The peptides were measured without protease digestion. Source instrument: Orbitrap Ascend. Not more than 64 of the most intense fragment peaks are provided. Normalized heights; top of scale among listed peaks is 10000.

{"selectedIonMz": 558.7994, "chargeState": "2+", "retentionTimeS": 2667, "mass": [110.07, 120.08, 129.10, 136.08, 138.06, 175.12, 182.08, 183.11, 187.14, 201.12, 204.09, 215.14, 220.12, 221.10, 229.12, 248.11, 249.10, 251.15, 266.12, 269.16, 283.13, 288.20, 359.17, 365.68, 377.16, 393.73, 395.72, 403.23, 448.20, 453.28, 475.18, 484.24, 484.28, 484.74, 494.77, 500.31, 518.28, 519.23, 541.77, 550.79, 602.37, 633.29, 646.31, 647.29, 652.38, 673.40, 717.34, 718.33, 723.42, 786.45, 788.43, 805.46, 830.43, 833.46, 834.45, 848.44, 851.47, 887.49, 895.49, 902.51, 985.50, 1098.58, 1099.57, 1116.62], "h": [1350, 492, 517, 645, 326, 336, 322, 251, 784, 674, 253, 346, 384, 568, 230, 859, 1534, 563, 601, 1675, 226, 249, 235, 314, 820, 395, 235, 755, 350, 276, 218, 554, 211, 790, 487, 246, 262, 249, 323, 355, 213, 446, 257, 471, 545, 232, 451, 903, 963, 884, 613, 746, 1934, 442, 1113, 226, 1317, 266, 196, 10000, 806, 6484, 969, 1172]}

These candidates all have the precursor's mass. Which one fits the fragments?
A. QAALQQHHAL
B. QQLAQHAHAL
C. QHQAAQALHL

C, sequence QHQAAQALHL.

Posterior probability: 99%
Fragment ions: b8-H2O 830.43, y2 269.16, b2-NH3 249.10, immonium H 110.07, y8 851.47, y8-NH3 834.45, y7 723.42, b7-NH3 718.33, b2-H2O 248.11, b3-NH3 377.16, b9 985.50, b9-NH3(2+) 484.74, b2 266.12, y2-H2O 251.15, b9-H2O(2+) 484.24, y6 652.38, y9(2+) 494.77, b6-NH3 647.29, b7-H2O 717.34, b4-NH3 448.20, y4 453.28, b6-H2O 646.31, b5-NH3 519.23, b7-H2O(2+) 359.17, b8 848.44